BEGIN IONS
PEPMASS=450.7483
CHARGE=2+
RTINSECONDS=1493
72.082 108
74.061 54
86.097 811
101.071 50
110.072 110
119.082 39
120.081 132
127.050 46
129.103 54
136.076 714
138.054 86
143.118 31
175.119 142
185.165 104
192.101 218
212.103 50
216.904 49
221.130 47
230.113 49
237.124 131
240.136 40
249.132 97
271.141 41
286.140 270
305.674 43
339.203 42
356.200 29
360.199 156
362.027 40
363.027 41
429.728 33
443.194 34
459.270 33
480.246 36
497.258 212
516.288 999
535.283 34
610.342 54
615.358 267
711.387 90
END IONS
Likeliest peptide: GDLVGNVAR [good, 95%]
Share of listed intensity explained: 48%
Bonds covered: 4 of 8
Measured neutral mass: 899.482 Da
Residues whose order the peaks leave open: G1-L3, N6-A8
Annotated peaks: y5 at 516.288 | immonium L/I at 86.097 | b3 at 286.140 | y6 at 615.358 | y1 at 175.119 | immonium V at 72.082 | internal VGN at 271.141 | y4 at 459.270

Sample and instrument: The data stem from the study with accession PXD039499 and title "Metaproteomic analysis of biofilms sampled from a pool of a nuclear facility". The sample: organism: biofilm bacterial community (Sphingomonas, Caulobacter, Acidovorax); material: biofilm scraped from pool wall; setting: storage pool for radioactive materials in a nuclear facility. Proteolysis was carried out with trypsin. These spectra were measured on Q Exactive HF.